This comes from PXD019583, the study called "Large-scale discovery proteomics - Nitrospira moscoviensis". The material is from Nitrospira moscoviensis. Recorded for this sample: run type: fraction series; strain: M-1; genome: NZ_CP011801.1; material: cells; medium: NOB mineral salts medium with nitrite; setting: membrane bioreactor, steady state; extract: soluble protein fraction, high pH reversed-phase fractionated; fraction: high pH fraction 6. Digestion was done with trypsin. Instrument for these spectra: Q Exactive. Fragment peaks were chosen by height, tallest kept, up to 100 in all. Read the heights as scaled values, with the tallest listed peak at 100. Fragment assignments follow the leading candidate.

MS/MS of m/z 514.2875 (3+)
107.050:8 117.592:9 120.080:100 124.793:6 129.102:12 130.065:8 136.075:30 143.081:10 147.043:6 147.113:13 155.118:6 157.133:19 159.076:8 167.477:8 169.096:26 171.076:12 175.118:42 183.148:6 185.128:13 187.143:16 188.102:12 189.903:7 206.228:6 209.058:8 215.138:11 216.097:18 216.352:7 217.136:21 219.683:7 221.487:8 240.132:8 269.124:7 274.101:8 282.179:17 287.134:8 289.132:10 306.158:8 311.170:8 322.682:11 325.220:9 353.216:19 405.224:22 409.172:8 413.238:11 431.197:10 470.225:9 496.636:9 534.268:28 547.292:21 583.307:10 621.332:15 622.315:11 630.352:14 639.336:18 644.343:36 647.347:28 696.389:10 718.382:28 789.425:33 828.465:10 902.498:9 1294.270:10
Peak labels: y1 175.118; y2 306.158; y3 405.224; y4 534.268; y5 647.347; y6 718.382; y7 789.425; y8 902.498; b2 216.097; b3 287.134; b7 639.336; y2-NH3 289.132; b3-H2O 269.124; b7-H2O 621.332; b7-NH3 622.315; a2 188.102; int(APA) 240.132; int(PAI) 282.179; int(APAI) 353.216; int(ALEV) 413.238
Likeliest peptide: NTAPAIALAALEVMR
Probability correct: 99%
PTMs: none
Bond coverage: 10 of 14
Organism: Nitrospira moscoviensis
Precursor neutral mass: 1539.841 Da
Order not shown by the fragments: N1-T2, P4-A7